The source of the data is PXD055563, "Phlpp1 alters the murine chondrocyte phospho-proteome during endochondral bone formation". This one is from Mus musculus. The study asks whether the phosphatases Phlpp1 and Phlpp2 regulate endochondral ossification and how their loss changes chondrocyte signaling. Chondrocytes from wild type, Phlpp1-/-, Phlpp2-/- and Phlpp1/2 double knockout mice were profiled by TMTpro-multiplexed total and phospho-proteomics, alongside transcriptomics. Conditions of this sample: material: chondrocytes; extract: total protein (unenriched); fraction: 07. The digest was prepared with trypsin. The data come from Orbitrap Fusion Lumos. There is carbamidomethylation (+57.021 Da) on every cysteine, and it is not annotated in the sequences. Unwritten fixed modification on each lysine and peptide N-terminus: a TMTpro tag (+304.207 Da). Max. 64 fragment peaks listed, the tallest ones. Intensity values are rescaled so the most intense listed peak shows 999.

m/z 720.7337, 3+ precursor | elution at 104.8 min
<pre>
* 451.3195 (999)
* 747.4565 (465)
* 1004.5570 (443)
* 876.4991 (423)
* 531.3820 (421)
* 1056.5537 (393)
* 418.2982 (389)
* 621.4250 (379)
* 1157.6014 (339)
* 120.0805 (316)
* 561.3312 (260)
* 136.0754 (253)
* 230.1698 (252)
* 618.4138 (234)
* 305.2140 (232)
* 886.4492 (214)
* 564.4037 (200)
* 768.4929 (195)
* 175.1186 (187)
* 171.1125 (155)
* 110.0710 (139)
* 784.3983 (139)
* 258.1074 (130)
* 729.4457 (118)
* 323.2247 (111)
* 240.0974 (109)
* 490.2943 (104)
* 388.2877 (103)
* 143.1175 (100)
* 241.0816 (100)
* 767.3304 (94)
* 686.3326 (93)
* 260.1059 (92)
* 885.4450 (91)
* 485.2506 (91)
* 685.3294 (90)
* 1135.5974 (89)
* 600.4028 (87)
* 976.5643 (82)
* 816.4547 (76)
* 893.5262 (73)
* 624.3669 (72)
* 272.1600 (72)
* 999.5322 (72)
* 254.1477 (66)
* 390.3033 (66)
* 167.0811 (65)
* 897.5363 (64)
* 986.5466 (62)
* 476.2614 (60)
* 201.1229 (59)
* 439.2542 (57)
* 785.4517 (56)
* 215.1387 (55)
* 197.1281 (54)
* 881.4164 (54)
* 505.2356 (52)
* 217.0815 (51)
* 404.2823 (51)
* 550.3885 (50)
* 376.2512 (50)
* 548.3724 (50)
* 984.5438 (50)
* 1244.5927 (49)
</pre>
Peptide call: LISEEQMQEFGIK
Reliability: confident
Alternatives: none close
Precursor error: -0.0 ppm
Share of listed intensity explained: 58%
Cleavages seen: 12 of 12
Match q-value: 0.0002
Taxon: Mus musculus
Precursor neutral mass: 2159.179 Da
Peak identities:
<pre>
* 451.3195 (999) [y1]
* 747.4565 (465) [b4]
* 1004.5570 (443) [b6]
* 876.4991 (423) [b5]
* 531.3820 (421) [b2]
* 1056.5537 (393) [?]
* 418.2982 (389) [b1]
* 621.4250 (379) [y3]
* 1157.6014 (339) [?]
* 120.0805 (316) [F immonium]
* 561.3312 (260) [?]
* 136.0754 (253) [?]
* 230.1698 (252) [?]
* 618.4138 (234) [b3]
* 305.2140 (232) [whole tag]
* 886.4492 (214) [?]
* 564.4037 (200) [y2]
* 768.4929 (195) [y4]
* 175.1186 (187) [?]
* 171.1125 (155) [internal-GI]
* 110.0710 (139) [?]
* 784.3983 (139) [?]
* 258.1074 (130) [internal-EQ]
* 729.4457 (118) [b4-H2O]
* 323.2247 (111) [?]
* 240.0974 (109) [internal-EQ-H2O]
* 490.2943 (104) [?]
* 388.2877 (103) [?]
* 143.1175 (100) [internal-GI-CO]
* 241.0816 (100) [?]
* 767.3304 (94) [?]
* 686.3326 (93) [?]
* 260.1059 (92) [internal-QM]
* 885.4450 (91) [?]
* 485.2506 (91) [?]
* 685.3294 (90) [?]
* 1135.5974 (89) [b7]
* 600.4028 (87) [b3-H2O]
* 976.5643 (82) [a6]
* 816.4547 (76) [?]
* 893.5262 (73) [?]
* 624.3669 (72) [?]
* 272.1600 (72) [?]
* 999.5322 (72) [?]
* 254.1477 (66) [?]
* 390.3033 (66) [a1]
* 167.0811 (65) [?]
* 897.5363 (64) [y5]
* 986.5466 (62) [b6-H2O]
* 476.2614 (60) [?]
* 201.1229 (59) [internal-IS]
* 439.2542 (57) [?]
* 785.4517 (56) [?]
* 215.1387 (55) [?]
* 197.1281 (54) [?]
* 881.4164 (54) [?]
* 505.2356 (52) [?]
* 217.0815 (51) [internal-SE]
* 404.2823 (51) [?]
* 550.3885 (50) [?]
* 376.2512 (50) [?]
* 548.3724 (50) [?]
* 984.5438 (50) [?]
* 1244.5927 (49) [?]
</pre>